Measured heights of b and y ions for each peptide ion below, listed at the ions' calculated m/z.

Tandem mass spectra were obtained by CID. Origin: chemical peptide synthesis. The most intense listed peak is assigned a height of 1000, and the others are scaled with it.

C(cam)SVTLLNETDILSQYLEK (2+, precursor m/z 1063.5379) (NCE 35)
347.138: 30 b3
389.239: 100 y3
448.186: 50 b4
552.303: 310 y4
561.270: 60 b5
605.322: 20 y10++
669.843: 20 y11++
674.354: 140 b6
680.361: 160 y5
726.864: 20 y12++
767.393: 1000 y6
783.406: 30 y13++
788.397: 70 b7
839.949: 40 y14++
880.477: 670 y7
890.472: 60 y15++
917.440: 100 b8
940.007: 70 y16++
983.523: 90 y17++
993.562: 250 y8
1018.487: 110 b9
1108.589: 320 y9
1133.514: 140 b10
1209.636: 580 y10
1246.598: 190 b11
1338.679: 400 y11
1359.682: 230 b12
1446.714: 70 b13
1452.722: 990 y12
1565.806: 580 y13
1574.773: 80 b14
1678.890: 160 y14
1737.836: 90 b15
1779.938: 170 y15
1850.920: 30 b16
1979.963: 80 b17

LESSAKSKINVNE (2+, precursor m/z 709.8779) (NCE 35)
243.134: 135 b2
262.103: 259 y2
330.166: 34 b3
358.701: 67 y6++
361.172: 45 y3
402.217: 11 y7++
417.198: 22 b4
472.774: 112 b9++
475.215: 67 y4
488.235: 101 b5
501.783: 90 y9++
529.796: 169 b10++
545.299: 45 y10++
579.330: 247 b11++
588.299: 101 y5
588.815: 1000 y11++
616.330: 45 b6
636.351: 719 b12++
653.336: 180 y12++
703.362: 45 b7
803.426: 438 y7
831.457: 101 b8
931.521: 191 y8
944.541: 146 b9
1002.558: 79 y9
1058.584: 56 b10
1089.590: 45 y10
1157.652: 315 b11
1176.622: 146 y11
1305.664: 22 y12

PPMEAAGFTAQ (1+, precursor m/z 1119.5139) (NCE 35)
326.153: 30 b3
455.196: 430 b4
523.251: 20 y5
526.233: 320 b5
594.288: 30 y6
597.270: 400 b6
654.292: 140 b7
665.325: 70 y7
794.368: 20 y8
801.360: 750 b8
902.408: 440 b9
925.408: 50 y9
973.445: 1000 b10
1022.461: 180 y10

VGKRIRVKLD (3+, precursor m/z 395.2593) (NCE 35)
134.045: 217 y1
157.097: 33 b2
247.129: 67 y2
315.700: 67 y5++
355.743: 67 b6++
372.242: 67 y6++
375.224: 100 y3
405.277: 33 b7++
441.293: 50 b4
450.293: 50 y7++
469.325: 733 b8++
474.292: 33 y4
514.340: 150 y8++
525.867: 1000 b9++
542.851: 750 y9++

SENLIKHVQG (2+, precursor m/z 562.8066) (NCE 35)
204.098: 180 y2
217.082: 230 b2
303.166: 160 y3
331.125: 310 b3
341.206: 80 y6++
397.748: 30 y7++
411.727: 40 b7++
440.225: 330 y4
444.209: 430 b4
454.769: 730 y8++
461.261: 140 b8++
519.291: 60 y9++
525.291: 1000 b9++
568.320: 240 y5
681.404: 730 y6
685.388: 10 b6
794.488: 190 y7
822.447: 50 b7
908.531: 190 y8
921.515: 780 b8

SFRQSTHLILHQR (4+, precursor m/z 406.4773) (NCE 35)
147.417: 59 y3+++
175.119: 147 y1
185.112: 44 y4+++
220.622: 206 y3++
222.806: 59 y5+++
235.108: 44 b2
260.137: 59 b4++
277.164: 103 y4++
303.178: 838 y2
306.187: 397 y7+++
319.835: 29 b8+++
333.706: 177 y5++
339.870: 118 y8+++
354.177: 59 b6++
357.530: 59 b9+++
368.881: 118 y9+++
390.248: 794 y6++
391.209: 279 b3
395.224: 441 b10+++
422.707: 191 b7++
440.236: 427 y3
440.911: 353 b11+++
458.777: 1000 y7++
463.600: 368 y11+++
479.249: 529 b8++
483.597: 118 b12+++
509.301: 132 y8++
512.623: 177 y12+++
519.267: 118 b4
535.791: 676 b9++
553.320: 338 y4
592.333: 456 b10++
606.299: 59 b5
660.862: 29 b11++
666.405: 221 y5
707.347: 147 b6
724.891: 15 b12++
779.489: 59 y6

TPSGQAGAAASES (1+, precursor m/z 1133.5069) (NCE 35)
464.199: 20 y5
471.220: 70 b5
535.236: 50 y6
542.257: 80 b6
599.278: 50 b7
663.294: 40 y8
670.315: 50 b8
741.353: 260 b9
791.353: 160 y9
812.390: 530 b10
848.374: 170 y10
935.406: 130 y11
1028.464: 1000 b12
1032.459: 50 y12

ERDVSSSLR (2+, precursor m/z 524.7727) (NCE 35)
175.119: 130 y1
250.627: 20 b4++
286.151: 90 b2
288.203: 20 y2
375.235: 40 y3
401.178: 140 b3
437.717: 30 b8++
460.251: 1000 y8++
462.267: 90 y4
500.246: 30 b4
549.299: 170 y5
587.278: 30 b5
648.367: 240 y6
674.310: 20 b6
761.342: 50 b7
763.394: 200 y7
874.427: 150 b8

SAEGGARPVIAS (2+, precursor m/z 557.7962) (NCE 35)
177.087: 40 y2
288.119: 30 b3
290.171: 20 y3
345.140: 10 b4
469.756: 190 b10++
473.199: 30 b6
478.762: 120 y10++
486.292: 120 y5
505.275: 1000 b11++
514.280: 30 y11++
629.300: 120 b7
642.393: 50 y6
713.430: 20 y7
770.452: 40 y8
825.421: 80 b9
827.473: 70 y9
938.505: 270 b10
956.516: 10 y10
1009.543: 10 b11

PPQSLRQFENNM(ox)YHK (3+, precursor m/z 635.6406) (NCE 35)
284.172: 48 y2
447.235: 48 y3
523.287: 48 b5
542.283: 286 b9++
549.737: 95 y8++
594.270: 95 y4
599.304: 143 b10++
613.767: 286 y9++
656.326: 95 b11++
679.389: 48 b6
691.817: 48 y10++
708.313: 95 y5
729.843: 238 b12++
748.359: 48 y11++
791.875: 476 y12++
811.375: 381 b13++
822.356: 143 y6
855.904: 429 y13++
879.904: 762 b14++
904.431: 1000 y14++

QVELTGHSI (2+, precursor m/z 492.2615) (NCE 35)
219.134: 40 y2
228.134: 90 b2
257.635: 10 y5++
356.193: 50 y3
357.177: 60 b3
378.698: 60 y7++
383.198: 30 b7++
413.214: 700 y4
426.714: 210 b8++
428.232: 10 y8++
470.261: 120 b4
514.262: 1000 y5
571.309: 20 b5
627.346: 260 y6
628.330: 70 b6
756.389: 290 y7
765.389: 20 b7
852.421: 20 b8
855.457: 20 y8